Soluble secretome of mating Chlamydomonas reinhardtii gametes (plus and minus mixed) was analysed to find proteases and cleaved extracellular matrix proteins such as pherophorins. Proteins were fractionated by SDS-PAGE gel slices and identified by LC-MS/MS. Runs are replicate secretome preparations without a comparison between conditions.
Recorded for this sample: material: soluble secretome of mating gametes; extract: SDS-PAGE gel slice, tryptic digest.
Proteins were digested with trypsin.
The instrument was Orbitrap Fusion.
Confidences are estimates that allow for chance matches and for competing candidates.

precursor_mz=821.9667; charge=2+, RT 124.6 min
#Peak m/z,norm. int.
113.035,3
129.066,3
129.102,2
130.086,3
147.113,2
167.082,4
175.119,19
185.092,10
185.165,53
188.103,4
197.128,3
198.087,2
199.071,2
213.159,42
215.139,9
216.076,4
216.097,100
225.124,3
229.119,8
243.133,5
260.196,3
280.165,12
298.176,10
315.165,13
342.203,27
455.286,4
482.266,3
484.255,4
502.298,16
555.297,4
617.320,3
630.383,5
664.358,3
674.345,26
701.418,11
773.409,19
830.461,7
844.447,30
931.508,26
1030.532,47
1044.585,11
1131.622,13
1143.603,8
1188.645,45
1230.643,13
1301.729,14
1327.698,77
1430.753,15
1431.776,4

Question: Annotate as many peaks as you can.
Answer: 129.102 y1-18; 130.086 y1-17; 147.113 y1; 185.165 a2; 213.159 b2; 260.196 y2; 342.203 b3; 455.286 b4; 630.383 y5; 701.418 y6; 830.461 y7; 931.508 y8; 1044.585 y9; 1131.622 y10; 1188.645 y11; 1301.729 y12

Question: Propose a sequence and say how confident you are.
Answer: LVELGSLTEAQELLK
Estimated confidence: 0.99

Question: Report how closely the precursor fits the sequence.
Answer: The error is 0.0 ppm, given a calculated m/z of 821.9667.